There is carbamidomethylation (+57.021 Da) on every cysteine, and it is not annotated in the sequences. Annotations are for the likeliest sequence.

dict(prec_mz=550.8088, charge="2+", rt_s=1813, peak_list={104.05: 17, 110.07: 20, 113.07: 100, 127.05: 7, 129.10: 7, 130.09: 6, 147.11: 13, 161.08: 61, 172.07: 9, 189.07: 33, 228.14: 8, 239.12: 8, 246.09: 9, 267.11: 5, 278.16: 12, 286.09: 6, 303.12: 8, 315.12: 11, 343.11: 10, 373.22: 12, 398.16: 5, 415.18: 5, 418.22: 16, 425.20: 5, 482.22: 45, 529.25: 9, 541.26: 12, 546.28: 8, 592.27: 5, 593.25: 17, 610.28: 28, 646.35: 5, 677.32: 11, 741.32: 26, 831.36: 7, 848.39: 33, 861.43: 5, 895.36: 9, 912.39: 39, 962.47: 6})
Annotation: none made
Possible identities: unidentified

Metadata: Recorded for this sample: material: bacterial cells; medium: meat simulation medium; time: exponential growth phase. Peptides were generated by digestion with trypsin. Spectra were acquired by HCD fragmentation; the instrument was Q Exactive HF-X.